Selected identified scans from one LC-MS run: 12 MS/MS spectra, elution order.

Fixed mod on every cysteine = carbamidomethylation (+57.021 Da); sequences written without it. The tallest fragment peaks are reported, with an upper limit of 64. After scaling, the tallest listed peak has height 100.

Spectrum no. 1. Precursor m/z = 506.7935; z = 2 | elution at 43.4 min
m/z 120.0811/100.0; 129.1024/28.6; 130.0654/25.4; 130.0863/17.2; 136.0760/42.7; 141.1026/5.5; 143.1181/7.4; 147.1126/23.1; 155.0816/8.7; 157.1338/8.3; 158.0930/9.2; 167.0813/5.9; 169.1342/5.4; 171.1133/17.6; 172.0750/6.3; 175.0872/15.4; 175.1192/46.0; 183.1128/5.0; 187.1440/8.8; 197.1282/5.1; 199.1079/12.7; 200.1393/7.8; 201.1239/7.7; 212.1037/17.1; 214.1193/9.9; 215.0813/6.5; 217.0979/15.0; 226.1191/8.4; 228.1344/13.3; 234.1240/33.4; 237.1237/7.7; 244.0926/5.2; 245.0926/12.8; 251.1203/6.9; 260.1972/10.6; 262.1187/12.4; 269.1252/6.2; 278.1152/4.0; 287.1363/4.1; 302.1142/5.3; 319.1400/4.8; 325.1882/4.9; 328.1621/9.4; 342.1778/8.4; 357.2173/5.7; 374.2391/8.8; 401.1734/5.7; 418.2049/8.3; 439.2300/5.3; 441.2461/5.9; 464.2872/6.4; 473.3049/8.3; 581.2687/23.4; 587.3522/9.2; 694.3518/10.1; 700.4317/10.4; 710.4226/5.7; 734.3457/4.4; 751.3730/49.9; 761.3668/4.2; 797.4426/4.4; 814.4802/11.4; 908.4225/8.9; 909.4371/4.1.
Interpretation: TPNINVNIK, secure
Source protein: LysR-family transcriptional regulator (leuO, B4F123)
Peak identities:
y1	147.1126
y2	260.1972
y3	374.2391
y4	473.3049
y5	587.3522
y6	700.4317
y7	814.4802
b2	199.1079
y1-H2O	129.1024
y1-NH3	130.0863
y3-NH3	357.2173
y7-NH3	797.4426
a2	171.1133
Looks chimeric with: NFGLYNER [z=2] - y1 175.1192, b2 262.1187, b3 319.1400, y3 418.2049, y4 581.2687, y5 694.3518, y6 751.3730

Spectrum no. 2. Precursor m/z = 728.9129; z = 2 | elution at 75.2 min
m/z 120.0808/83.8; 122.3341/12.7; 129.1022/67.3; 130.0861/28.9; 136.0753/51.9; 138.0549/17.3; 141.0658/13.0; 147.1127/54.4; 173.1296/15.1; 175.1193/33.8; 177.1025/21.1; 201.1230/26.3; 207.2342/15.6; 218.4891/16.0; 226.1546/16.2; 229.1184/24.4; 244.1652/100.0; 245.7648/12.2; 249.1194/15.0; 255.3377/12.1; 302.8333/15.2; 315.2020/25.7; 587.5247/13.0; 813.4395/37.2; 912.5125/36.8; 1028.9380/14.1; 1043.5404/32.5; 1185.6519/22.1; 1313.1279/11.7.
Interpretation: IRDDITVVMVAPK, secure
Source protein: Ketol-acid reductoisomerase (NADP(+)) (ilvC, B4F1U6)
Peak identities:
y1	147.1127
y2	244.1652
y3	315.2020
b7	813.4395
b8	912.5125
y1-H2O	129.1022
y1-NH3	130.0861
y2-H2O	226.1546

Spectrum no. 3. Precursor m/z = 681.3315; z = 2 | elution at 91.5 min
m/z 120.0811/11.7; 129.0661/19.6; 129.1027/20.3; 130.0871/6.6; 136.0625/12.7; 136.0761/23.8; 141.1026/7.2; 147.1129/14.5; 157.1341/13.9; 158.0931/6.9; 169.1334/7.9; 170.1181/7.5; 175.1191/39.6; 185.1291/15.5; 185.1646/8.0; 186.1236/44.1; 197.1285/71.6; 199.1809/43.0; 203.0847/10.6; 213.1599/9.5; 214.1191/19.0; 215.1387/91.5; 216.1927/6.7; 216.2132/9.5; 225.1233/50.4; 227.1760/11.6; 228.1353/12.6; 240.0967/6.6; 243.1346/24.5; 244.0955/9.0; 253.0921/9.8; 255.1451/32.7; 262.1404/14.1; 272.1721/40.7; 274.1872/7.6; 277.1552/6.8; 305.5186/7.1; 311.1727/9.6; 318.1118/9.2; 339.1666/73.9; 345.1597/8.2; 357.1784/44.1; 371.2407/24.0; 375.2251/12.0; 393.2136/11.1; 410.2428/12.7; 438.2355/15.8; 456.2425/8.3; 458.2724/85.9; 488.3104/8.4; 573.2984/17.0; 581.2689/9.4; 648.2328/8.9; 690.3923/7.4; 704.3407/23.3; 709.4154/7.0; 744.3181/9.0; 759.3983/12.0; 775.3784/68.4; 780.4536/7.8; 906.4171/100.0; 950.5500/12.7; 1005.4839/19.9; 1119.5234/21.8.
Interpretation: EINVMAMDSVPR, secure
Source protein: NAD(P) transhydrogenase subunit alpha (pntA, B4ETT0)
Peak identities:
y1	175.1191
y2	272.1721
y3	371.2407
y4	458.2724
y5	573.2984
y6	704.3407
y7	775.3784
y8	906.4171
y9	1005.4839
y10	1119.5234
b2	243.1346
b3	357.1784
b4	456.2425
y1-NH3	158.0931
y2-NH3	255.1451
b2-H2O	225.1233
b3-H2O	339.1666
b4-H2O	438.2355
a2	215.1387
int VP-CO	169.1334
int NV-CO	186.1236
int VP	197.1285
int MA	203.0847
int NV	214.1191
int IN	228.1353
int AMD	318.1118
int NVM	345.1597

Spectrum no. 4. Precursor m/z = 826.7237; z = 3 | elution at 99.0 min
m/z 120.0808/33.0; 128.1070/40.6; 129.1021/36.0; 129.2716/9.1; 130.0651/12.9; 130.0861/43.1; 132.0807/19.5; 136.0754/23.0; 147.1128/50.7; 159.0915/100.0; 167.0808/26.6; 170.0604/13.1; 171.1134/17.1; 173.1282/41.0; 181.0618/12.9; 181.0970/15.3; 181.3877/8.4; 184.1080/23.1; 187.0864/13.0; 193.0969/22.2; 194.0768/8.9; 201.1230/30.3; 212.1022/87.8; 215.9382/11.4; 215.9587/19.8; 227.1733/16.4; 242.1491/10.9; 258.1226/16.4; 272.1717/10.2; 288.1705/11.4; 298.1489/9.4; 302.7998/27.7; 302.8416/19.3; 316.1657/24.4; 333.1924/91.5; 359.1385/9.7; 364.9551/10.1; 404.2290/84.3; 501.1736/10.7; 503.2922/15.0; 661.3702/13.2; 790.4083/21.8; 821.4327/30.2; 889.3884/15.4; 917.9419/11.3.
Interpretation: VTPNM[Oxidation]STWRPCDQVESAVAWK, probable
Source protein: Transketolase (tktA, B4EUH6)
Peak identities:
y1	147.1128
y2	333.1924
y3	404.2290
y4	503.2922
y6	661.3702
y7	790.4083
b2	201.1230
y1-H2O	129.1021
y1-NH3	130.0861
y2-NH3	316.1657
a2	173.1282
int AV	171.1134
int PN-CO	184.1080
int PN	212.1022
int AVA	242.1491
int AW	258.1226
int PNM[Oxidation]	359.1385
int PCDQ	501.1736
immonium W	159.0915

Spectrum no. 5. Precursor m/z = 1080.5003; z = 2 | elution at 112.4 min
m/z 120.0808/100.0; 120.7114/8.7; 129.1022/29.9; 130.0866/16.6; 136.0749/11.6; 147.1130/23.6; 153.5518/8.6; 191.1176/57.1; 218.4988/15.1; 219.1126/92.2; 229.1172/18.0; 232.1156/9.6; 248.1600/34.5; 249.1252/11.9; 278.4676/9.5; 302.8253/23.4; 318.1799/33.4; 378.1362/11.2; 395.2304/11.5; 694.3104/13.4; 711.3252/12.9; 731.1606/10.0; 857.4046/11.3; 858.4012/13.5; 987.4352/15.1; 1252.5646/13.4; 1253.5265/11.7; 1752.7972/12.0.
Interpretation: AFVEYGLQHEEFGEEFTK, probable
Peak identities:
y1	147.1130
y2	248.1600
y3	395.2304
y7	857.4046
y10	1252.5646
b2	219.1126
b3	318.1799
y1-H2O	129.1022
y1-NH3	130.0866
a2	191.1176
int VE	229.1172
int FT	249.1252
immonium F	120.0808
immonium Y	136.0749

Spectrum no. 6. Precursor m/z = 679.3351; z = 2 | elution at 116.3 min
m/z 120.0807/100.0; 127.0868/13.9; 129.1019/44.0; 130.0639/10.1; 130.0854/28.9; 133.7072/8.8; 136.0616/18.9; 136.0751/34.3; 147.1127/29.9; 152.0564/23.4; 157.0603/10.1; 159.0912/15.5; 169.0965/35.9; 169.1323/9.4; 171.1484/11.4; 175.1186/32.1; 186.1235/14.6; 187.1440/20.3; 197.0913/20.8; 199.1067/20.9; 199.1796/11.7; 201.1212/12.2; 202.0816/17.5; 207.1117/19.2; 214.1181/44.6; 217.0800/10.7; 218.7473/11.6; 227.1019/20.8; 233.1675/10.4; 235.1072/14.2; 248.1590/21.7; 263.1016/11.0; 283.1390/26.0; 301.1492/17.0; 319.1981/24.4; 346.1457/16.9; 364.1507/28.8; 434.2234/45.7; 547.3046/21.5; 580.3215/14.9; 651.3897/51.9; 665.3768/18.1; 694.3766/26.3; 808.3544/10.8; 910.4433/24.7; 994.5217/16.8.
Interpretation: VNSFTDFIDATK, secure
Source protein: Protease II (Oligopeptidase B) (ptrB, B4EY63)
Peak identities:
y1	147.1127
y2	248.1590
y3	319.1981
y4	434.2234
y5	547.3046
y6	694.3766
y8	910.4433
b2	214.1181
b3	301.1492
y1-H2O	129.1019
y1-NH3	130.0854
b2-NH3	197.0913
b3-H2O	283.1390
a2	186.1235
int NS	202.0816
int SF-CO	207.1117
int TD	217.0800
int SF	235.1072
int DF	263.1016
int FTD	364.1507
immonium F	120.0807

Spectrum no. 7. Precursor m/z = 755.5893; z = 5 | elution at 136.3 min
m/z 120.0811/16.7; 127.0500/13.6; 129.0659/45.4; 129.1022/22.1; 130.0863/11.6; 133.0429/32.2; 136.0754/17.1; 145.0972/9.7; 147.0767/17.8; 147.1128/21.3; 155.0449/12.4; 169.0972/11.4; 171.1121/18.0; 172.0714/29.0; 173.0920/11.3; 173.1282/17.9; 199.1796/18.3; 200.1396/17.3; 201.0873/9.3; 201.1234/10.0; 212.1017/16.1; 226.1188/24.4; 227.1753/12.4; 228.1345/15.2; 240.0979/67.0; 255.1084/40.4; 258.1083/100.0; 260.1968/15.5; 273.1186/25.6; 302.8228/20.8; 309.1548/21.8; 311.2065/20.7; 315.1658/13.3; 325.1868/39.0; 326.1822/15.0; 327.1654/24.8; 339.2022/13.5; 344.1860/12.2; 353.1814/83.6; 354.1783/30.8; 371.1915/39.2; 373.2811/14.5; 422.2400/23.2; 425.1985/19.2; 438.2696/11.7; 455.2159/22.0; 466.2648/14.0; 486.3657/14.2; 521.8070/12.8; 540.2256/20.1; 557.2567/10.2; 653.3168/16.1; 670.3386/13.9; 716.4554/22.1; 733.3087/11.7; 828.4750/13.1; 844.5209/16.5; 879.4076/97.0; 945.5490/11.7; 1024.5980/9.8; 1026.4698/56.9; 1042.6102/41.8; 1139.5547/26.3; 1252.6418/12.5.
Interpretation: GNTVNLSVGYSHPVEHQLPAGITAECPTQTEILLK, probable
Source protein: Large ribosomal subunit protein uL6 (rplF, B4F1J9)
Peak identities:
y1	147.1128
y2	260.1968
y3	373.2811
y4	486.3657
y6	716.4554
y7	844.5209
y9	1042.6102
y9 2+	521.8070
b2	172.0714
b3	273.1186
y1-H2O	129.1022
y1-NH3	130.0863
y9-H2O	1024.5980
b2-NH3	155.0449
b3-H2O	255.1084
b4-H2O	354.1783
int PAG	226.1188
int PTQ-H2O	309.1548
int NTV	315.1658
int PTQ	327.1654
int QLP	339.2022
int PTQTE	557.2567
int PTQTEI	670.3386
immonium C(cam)	133.0429
immonium Y	136.0754
Looks chimeric with: EQIIFPEIDYDK [z=2] - b2 258.1083, b3 371.1915, y5 653.3168, y7 879.4076, y9 1139.5547, y10 1252.6418

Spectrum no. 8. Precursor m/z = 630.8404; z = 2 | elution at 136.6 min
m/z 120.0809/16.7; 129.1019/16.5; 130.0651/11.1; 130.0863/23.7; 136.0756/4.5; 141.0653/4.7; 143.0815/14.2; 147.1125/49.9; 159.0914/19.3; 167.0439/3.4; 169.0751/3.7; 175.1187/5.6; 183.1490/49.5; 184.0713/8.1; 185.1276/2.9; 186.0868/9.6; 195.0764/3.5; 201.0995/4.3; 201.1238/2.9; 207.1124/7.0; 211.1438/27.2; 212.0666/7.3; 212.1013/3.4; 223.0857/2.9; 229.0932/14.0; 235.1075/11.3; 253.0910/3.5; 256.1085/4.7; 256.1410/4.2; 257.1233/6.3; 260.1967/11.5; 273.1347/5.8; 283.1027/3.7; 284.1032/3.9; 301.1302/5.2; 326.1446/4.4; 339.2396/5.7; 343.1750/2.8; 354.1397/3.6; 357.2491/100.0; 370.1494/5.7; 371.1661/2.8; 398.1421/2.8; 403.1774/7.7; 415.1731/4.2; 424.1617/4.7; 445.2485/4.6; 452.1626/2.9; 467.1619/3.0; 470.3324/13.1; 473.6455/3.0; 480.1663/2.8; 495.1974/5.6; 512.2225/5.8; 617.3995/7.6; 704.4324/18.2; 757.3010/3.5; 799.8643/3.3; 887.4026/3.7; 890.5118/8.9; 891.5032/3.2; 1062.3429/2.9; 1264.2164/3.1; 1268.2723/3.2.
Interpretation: AANNWSFLPIK, secure
Source protein: 2',3'-cyclic-nucleotide 2'-phosphodiesterase/3'-nucleotidase (cpdB, B4F2Y1)
Peak identities:
y1	147.1125
y2	260.1967
y3	357.2491
y4	470.3324
y5	617.3995
y6	704.4324
y7	890.5118
b2	143.0815
b3	257.1233
b4	371.1661
y1-H2O	129.1019
y1-NH3	130.0863
y3-H2O	339.2396
b4-NH3	354.1397
b8-NH3	887.4026
int LP-CO	183.1490
int AN	186.0868
int NN-CO	201.0995
int SF-CO	207.1124
int LP	211.1438
int NN	229.0932
int SF	235.1075
int NW-CO	273.1347
int NW	301.1302
int NNW	415.1731
immonium F	120.0809
immonium W	159.0914

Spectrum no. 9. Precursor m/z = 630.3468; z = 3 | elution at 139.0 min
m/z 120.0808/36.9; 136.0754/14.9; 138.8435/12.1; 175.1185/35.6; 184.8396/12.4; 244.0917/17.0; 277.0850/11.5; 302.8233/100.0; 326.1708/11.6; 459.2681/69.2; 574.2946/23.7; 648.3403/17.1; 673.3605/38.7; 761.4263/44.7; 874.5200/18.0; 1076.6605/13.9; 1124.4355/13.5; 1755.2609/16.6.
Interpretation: RYNTLLLNEVVDGLNR, probable
Source protein: Outer membrane protein assembly factor BamC (nlpB, B4EY77)
Peak identities:
y1	175.1185
y4	459.2681
y5	574.2946
y6	673.3605
b5	648.3403
b6	761.4263
b7	874.5200
int NE	244.0917
immonium Y	136.0754

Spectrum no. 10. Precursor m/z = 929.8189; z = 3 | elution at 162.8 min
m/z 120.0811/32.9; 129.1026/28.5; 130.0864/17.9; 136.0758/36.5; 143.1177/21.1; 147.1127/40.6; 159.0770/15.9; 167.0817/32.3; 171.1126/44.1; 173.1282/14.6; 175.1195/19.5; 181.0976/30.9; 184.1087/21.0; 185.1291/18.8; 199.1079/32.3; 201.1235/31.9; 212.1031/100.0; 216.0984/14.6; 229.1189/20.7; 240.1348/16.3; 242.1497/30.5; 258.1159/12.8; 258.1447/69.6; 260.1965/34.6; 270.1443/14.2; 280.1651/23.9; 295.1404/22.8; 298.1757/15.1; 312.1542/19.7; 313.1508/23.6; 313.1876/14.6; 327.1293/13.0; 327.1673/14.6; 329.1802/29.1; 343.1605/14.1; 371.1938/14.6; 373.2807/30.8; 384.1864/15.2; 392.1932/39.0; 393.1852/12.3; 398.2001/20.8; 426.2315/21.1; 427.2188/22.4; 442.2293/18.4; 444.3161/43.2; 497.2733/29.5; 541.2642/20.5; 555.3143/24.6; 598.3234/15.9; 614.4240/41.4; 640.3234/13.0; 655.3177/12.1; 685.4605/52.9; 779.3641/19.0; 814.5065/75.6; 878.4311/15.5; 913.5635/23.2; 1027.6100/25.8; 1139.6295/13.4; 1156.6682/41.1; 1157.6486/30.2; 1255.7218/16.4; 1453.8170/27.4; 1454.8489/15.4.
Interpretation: SGIASVTYDGTAPNPTVENVEAGLALLK, secure
Source protein: Probable alcohol dehydrogenase (PMI0657, B4ESZ6)
Peak identities:
y1	147.1127
y2	260.1965
y3	373.2807
y4	444.3161
y6	614.4240
y7	685.4605
y8	814.5065
y9	913.5635
y10	1027.6100
y11	1156.6682
y12	1255.7218
y14	1453.8170
b3	258.1447
b4	329.1802
y1-H2O	129.1026
y1-NH3	130.0864
y11-NH3	1139.6295
b3-H2O	240.1348
b5-H2O	398.2001
b6-H2O	497.2733
b7-H2O	598.3234
int GI-CO	143.1177
int AS	159.0770
int GI	171.1126
int VT-CO	173.1282
int PT-H2O	181.0976
int PN-CO	184.1087
int IA	185.1291
int PT	199.1079
int VT	201.1235
int PN	212.1031
int VE	229.1189
int GIA	242.1497
int TAP	270.1443
int PTV-H2O	280.1651
int NPT-H2O	295.1404
int PTV	298.1757
int NPT	313.1508
int AGLA	313.1876
int GTAP	327.1673
int VEN	343.1605
int EAGL	371.1938
int TAPN	384.1864
int PTVE	427.2188
int VENV	442.2293
int PTVEN	541.2642
immonium Y	136.0758

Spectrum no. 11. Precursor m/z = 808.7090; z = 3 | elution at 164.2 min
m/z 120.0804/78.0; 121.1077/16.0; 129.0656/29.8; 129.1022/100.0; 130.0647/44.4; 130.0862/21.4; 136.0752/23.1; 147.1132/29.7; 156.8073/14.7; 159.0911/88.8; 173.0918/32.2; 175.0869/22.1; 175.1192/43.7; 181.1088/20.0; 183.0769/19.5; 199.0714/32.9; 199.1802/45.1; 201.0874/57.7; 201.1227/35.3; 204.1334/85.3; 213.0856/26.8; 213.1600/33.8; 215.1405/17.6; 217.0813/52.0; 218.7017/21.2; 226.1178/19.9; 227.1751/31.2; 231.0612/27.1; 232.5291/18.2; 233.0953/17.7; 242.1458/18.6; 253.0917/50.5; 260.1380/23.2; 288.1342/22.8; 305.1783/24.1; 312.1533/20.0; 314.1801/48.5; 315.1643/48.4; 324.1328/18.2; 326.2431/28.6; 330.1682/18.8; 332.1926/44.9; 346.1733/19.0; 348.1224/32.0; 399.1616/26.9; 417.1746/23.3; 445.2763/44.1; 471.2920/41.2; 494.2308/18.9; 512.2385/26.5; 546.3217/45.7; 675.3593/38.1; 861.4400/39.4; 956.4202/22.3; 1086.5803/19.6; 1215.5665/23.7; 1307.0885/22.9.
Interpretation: EAISEMTDLIDDETWETLQGK, probable
Source protein: FliZ protein (fliZ, B4EYK2)
Peak identities:
y1	147.1132
y2	204.1334
y3	332.1926
y4	445.2763
y5	546.3217
y6	675.3593
y7	861.4400
b2	201.0874
y1-H2O	129.1022
y1-NH3	130.0862
y3-H2O	314.1801
y3-NH3	315.1643
b2-H2O	183.0769
b5-H2O	512.2385
a2	173.0918
int SEM	348.1224
int ETW	417.1746
immonium W	159.0911

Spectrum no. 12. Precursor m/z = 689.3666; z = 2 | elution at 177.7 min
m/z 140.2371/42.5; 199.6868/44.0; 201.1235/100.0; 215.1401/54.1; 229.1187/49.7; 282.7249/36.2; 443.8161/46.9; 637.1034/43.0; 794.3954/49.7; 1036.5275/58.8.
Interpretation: DLIELTEELFR, probable
Source protein: Lysine--tRNA ligase (lysS, B4F0M6)
Peak identities:
y6	794.3954
y8	1036.5275
b2	229.1187
a2	201.1235
int LT	215.1401

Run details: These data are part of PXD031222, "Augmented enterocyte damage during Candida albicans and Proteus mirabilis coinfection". The study covers Candida albicans and Proteus mirabilis HI4320. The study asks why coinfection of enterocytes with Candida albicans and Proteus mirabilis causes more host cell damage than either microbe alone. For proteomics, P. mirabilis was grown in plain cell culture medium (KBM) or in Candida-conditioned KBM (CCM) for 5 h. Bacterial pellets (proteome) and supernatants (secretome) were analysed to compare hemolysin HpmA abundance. Recorded for this sample: strain: HI4320; medium: KBM cell culture medium; treatment: none (unconditioned medium); time: 5 h. Protease: trypsin. Note that the instrument was Q Exactive HF.